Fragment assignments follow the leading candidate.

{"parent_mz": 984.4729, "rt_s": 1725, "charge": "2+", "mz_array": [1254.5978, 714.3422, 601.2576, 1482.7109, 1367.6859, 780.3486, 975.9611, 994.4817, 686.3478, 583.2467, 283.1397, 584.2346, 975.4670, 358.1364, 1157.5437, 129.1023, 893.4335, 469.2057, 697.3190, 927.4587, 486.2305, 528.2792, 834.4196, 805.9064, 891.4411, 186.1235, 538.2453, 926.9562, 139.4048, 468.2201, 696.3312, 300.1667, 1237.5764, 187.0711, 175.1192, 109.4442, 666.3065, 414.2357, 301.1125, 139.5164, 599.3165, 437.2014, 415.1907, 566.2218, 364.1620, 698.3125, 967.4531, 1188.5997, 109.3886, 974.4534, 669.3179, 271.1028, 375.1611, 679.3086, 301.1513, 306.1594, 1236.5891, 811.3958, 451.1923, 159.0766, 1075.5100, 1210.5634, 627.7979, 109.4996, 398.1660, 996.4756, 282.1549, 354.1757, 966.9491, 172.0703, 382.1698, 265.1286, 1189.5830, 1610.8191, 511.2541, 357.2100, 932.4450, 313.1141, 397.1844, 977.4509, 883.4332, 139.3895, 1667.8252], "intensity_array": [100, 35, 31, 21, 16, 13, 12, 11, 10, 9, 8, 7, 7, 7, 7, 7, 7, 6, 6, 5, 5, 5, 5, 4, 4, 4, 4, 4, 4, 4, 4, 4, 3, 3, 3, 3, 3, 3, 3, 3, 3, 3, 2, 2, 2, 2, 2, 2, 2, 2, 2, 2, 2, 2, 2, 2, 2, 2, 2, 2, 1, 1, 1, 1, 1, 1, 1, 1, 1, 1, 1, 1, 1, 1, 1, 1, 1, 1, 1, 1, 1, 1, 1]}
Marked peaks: a2 at 159.08; internal NG at 172.07; y1 at 175.12; internal GK at 186.12; b2 at 187.07; internal NGK at 300.17; b3 at 301.11; internal GKD at 301.15; y2 at 306.16; b4 at 358.14; internal GKDL at 414.24; internal NGKD at 415.19; y3 at 437.20; b5-H2O at 468.22; b5-NH3 at 469.21; b5 at 486.23; y4 at 538.25; b6-H2O at 583.25; b6-NH3 at 584.23; b6 at 601.26; y10++ at 627.80; y5 at 666.31; a7 at 686.35; b7-H2O at 696.33; b7-NH3 at 697.32; b7 at 714.34; y6 at 780.35; y13++ at 805.91; b8 at 811.40; y14++ at 834.42; y15++ at 891.44; y7 at 893.43; y16++ at 926.96; y16++ isotope at 927.46; b9 at 974.45; precursor-H2O++ at 975.47; precursor-NH3++ at 975.96; y8-NH3 at 977.45; y8 at 994.48; b10 at 1075.51; y9 at 1157.54; b11 at 1188.60; y10-H2O at 1236.59; y10-NH3 at 1237.58; y10 at 1254.60; y11 at 1367.69; y12 at 1482.71; y14 at 1667.83
Rank 1: DANGKDLPYTINQTMMR
P(correct): 0.99
Also possible: none in contention
PTMs: none; Monoisotopic mass: 1966.9241 Da; Precursor mass error: +3.6 ppm; Organism: Cellulophaga lytica

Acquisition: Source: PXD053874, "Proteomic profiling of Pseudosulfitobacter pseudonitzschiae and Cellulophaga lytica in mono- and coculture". Species in the dataset: Cellulophaga lytica and Pseudosulfitobacter pseudonitzschiae. Sample details: material: cells from agar colonies; medium: RMAR agar (1.2% agar). The peptides come from proteins digested with trypsin. Which instrument and fragmentation? Orbitrap Exploris 480 and HCD.